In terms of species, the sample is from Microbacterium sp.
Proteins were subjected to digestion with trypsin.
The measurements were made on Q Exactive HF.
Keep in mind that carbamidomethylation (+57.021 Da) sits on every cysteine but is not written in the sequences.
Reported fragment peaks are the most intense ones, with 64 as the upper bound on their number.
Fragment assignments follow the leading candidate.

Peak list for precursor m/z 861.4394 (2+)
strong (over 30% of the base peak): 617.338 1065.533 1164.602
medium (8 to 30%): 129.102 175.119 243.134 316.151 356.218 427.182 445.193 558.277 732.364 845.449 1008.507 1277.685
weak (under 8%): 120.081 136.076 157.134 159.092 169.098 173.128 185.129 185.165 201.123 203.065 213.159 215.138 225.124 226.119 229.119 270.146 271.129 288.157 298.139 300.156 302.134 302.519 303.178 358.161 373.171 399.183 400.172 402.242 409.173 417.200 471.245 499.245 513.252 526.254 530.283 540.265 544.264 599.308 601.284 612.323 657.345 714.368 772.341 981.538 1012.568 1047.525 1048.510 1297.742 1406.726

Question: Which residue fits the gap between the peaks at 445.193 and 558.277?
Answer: The difference is 113.084, which corresponds to leucine or isoleucine (L/I), residue mass 113.084.

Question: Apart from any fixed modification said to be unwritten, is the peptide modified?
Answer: None to report.

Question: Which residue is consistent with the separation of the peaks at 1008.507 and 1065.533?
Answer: With a residue mass of 57.021, glycine (G) matches the gap of 57.026.

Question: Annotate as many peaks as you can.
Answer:
y(1) +R	175.119
y(3) +GA	303.178
y(4) +V	402.242
y(7) +GGT	617.338
y(8) +D	732.364
y(9) +I	845.449
y(10) +Y	1008.507
y(11) +G	1065.533
y(12) +V	1164.602
y(13) +L	1277.685
y(14) +E	1406.726
b(2) +SD	203.065
b(3) +L	316.151
b(4) +E	445.193
b(5) +L	558.277
b(6) +V	657.345
b(7) +G	714.368
y(11)-H2O	1047.525
y(11)-NH3	1048.510
b(3)-H2O	298.139
b(4)-H2O	427.182
b(5)-H2O	540.265
a(3)	288.157
a(4)	417.200
a(5)	530.283
int. TV-CO	173.128
int. LV-CO	185.165
int. TV	201.123
int. LV	213.159
int. LE-CO	215.138
int. LE-H2O	225.124
int. DL	229.119
int. LE	243.134
int. LEL	356.218
int. DLE	358.161
int. DLEL	471.245
imm Y	136.076

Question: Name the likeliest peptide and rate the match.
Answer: SDLELVGYIDGGTVGAR 0.99

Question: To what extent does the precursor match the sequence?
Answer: Taking 861.4389 as the calculated m/z, the error equals +0.6 ppm.

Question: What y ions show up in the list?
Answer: y1, y3, y4, y7, y8, y9, y10, y11, y12, y13 and y14.